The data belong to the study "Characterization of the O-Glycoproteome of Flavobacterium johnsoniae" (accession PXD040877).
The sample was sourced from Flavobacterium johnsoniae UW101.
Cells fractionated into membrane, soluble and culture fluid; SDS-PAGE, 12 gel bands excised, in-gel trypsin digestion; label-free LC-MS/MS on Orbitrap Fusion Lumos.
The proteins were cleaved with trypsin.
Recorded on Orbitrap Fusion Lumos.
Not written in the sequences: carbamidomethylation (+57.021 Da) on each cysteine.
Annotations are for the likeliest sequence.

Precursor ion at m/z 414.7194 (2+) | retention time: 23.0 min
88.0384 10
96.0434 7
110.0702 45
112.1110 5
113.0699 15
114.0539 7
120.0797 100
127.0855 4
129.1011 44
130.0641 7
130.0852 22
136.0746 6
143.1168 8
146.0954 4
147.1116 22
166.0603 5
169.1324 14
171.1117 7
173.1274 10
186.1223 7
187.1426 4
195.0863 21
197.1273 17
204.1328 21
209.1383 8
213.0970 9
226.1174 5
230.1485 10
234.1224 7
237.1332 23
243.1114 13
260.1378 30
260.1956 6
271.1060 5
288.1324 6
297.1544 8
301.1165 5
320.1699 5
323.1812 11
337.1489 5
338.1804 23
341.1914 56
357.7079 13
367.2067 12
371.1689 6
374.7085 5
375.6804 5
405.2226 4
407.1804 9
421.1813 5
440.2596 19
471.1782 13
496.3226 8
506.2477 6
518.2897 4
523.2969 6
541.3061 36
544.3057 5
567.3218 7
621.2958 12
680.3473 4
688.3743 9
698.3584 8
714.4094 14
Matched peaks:
147.11 → y1
204.13 → y2
341.19 → y3
440.26 → y4
541.31 → y5
688.37 → y6
288.13 → b2
129.10 → y1-H2O
130.09 → y1-NH3
186.12 → y2-H2O
323.18 → y3-H2O
523.30 → y5-H2O
271.11 → b2-NH3
371.17 → b3-H2O
113.07 → a1
260.14 → a2
195.09 → HG internal
209.14 → VH-CO internal
237.13 → VH internal
320.17 → TVH-H2O internal
338.18 → TVH internal
110.07 → H immonium
120.08 → F immonium
Proposed sequence: (+26)-NFTVHGK (85%)
PTMs: an acetaldehyde adduct on the N-terminus
Theoretical neutral mass: 827.4290 Da
Precursor error: -5.7 ppm
Explained intensity: 63%
Bond coverage: 6 of 6
Source protein: Outer membrane protein beta-barrel domain-containing protein (Fjoh_1311, A5FKD0)
Protein positions: 229-235
Taxon: Flavobacterium johnsoniae